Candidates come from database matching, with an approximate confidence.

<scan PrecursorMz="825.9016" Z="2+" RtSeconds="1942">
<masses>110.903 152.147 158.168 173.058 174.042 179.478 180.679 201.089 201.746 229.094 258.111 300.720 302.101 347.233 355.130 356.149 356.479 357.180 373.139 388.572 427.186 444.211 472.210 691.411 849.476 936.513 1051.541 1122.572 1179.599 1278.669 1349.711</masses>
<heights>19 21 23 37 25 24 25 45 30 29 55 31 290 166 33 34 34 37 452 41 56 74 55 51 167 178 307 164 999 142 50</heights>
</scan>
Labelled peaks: 173.058 b2; 201.089 int EA; 258.111 int GEA; 302.101 b3; 347.233 y3; 355.130 b4-H2O; 357.180 int GEAV; 373.139 b4; 444.211 a5; 472.210 b5; 691.411 y7; 849.476 y9; 936.513 y10; 1051.541 y11; 1122.572 y12; 1179.599 y13; 1278.669 y14; 1349.711 y15
Peptide call: DGEAVGADSGTSSAVSLK
Confidence in the match: almost certain, 99%
Competing matches: none
PTMs: none; Elemental formula: C66H111N19O30; Theoretical neutral mass: 1649.7744 Da; Cleavages seen: 10 of 17

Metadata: The sample under study is from Homo sapiens. Fragmentation method: HCD.